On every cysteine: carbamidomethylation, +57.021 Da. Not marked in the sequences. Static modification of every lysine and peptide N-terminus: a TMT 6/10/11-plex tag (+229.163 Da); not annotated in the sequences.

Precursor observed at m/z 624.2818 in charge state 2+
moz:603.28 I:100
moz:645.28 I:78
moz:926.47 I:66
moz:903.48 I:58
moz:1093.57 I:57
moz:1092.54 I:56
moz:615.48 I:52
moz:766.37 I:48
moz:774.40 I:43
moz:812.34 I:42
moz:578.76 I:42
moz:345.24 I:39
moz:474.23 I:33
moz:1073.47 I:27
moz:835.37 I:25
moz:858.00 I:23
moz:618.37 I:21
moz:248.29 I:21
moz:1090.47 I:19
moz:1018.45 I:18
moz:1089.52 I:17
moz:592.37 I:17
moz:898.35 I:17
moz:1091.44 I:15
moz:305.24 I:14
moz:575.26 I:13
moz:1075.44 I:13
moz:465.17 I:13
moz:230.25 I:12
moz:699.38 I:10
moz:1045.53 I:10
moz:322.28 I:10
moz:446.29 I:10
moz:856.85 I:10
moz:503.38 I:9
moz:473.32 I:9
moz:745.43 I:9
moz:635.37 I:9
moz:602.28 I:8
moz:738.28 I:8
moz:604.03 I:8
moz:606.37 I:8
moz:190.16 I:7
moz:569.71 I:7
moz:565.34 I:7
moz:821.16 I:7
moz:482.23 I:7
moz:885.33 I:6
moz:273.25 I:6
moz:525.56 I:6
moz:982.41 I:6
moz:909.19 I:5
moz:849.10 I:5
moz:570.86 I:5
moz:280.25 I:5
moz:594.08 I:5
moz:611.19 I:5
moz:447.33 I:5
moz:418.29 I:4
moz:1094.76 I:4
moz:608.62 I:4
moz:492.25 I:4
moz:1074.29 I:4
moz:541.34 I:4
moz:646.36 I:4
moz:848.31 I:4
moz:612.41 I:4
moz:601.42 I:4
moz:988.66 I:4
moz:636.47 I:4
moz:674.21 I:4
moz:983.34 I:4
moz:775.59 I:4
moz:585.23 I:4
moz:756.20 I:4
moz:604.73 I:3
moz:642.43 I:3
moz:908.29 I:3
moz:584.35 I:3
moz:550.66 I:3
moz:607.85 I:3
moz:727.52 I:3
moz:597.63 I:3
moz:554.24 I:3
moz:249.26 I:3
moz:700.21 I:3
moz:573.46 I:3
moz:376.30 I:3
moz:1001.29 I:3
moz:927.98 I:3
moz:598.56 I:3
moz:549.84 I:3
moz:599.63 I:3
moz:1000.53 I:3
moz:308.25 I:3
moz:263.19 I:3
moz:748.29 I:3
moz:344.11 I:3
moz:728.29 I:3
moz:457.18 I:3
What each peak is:
305.24: y2-NH3
322.28: y2
345.24: b1
446.29: a2
465.17: y3-NH3
474.23: b2
482.23: y3
575.26: a3
585.23: b3-H2O
603.28: b3
615.48: precursor-H2O 2+
645.28: y4
646.36: y4 isotope
748.29: b4-H2O
766.37: b4
774.40: y5
775.59: y5 isotope
885.33: y6-H2O
903.48: y6
908.29: b5-H2O
926.47: b5
1073.47: b6
1074.29: b6 isotope
Best match: DEEYCFR (confidence 0.99)
PTMs: only the fixed ones; Precursor mass error: -0.1 ppm; Explained intensity: 47%; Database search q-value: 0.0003; Taxon: Paratrimastix pyriformis; Order taken from the database: none

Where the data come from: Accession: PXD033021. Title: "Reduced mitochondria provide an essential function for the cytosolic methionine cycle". Sampled organism(s): Paratrimastix pyriformis. Recorded for this sample: material: cells; tmt channels: differential centrifugation subcellular fractions (LOPIT). Protease used: trypsin. Instrument = Orbitrap Fusion; fragmentation = CID. Fragments were measured at unit resolution, so match them within 0.5 m/z.